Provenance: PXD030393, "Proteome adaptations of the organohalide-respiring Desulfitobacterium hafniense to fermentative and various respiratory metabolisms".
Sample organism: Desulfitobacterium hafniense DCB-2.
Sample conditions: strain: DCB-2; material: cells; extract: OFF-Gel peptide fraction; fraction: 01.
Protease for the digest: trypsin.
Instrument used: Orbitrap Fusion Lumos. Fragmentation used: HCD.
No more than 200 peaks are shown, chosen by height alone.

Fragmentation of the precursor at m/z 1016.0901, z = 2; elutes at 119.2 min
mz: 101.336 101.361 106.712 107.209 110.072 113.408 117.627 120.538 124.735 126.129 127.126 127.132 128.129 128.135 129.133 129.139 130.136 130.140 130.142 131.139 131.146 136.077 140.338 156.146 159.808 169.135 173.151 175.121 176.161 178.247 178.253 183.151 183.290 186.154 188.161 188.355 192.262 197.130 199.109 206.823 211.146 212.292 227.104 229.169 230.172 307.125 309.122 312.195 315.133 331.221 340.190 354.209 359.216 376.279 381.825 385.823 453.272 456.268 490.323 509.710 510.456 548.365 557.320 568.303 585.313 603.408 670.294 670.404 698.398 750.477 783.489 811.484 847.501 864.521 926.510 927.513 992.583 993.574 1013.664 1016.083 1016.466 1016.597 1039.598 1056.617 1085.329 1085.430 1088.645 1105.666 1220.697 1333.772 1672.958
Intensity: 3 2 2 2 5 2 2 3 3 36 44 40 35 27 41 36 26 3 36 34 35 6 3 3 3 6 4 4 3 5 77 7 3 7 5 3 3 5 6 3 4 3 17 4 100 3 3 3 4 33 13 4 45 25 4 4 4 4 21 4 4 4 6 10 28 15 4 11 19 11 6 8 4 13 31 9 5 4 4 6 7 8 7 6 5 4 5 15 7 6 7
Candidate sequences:
1. (tmt)-EPEIIDLQNFLNK(tmt) (confident)
Modified residues: a TMT 6/10/11-plex tag on the N-terminus and a TMT 6/10/11-plex tag on K13
Precursor mass error: +10.0 ppm
Protein match: UDP-N-acetylglucosamine 1-carboxyvinyltransferase (murA, B8FT54)
Precursor neutral mass: 2030.166 Da
Order not fixed by the main ion series: none
Peak annotations:
* 126.129 = tag reporter
* 127.126 = tag reporter
* 127.132 = tag reporter
* 128.129 = tag reporter
* 128.135 = tag reporter
* 129.133 = tag reporter
* 129.139 = tag reporter
* 130.136 = tag reporter
* 130.140 = tag reporter
* 130.142 = tag reporter
* 131.139 = tag reporter
* 131.146 = tag reporter
* 199.109 = PE-CO internal
* 227.104 = PE internal
* 230.172 = tag ion
* 331.221 = a1
* 340.190 = PEI internal
* 359.216 = b1
* 376.279 = y1
* 453.272 = PEII internal
* 456.268 = b2
* 490.323 = y2
* 557.320 = a3
* 568.303 = PEIID internal
* 585.313 = b3
* 603.408 = y3
* 670.404 = a4
* 698.398 = b4
* 750.477 = y4
* 783.489 = a5
* 811.484 = b5
* 847.501 = y5-NH3
* 864.521 = y5
* 926.510 = b6
* 927.513 = b6 M+1
* 992.583 = y6
* 1016.083 = p++
* 1039.598 = b7
* 1088.645 = y7-NH3
* 1105.666 = y7
* 1220.697 = y8
* 1333.772 = y9
* 1672.958 = y12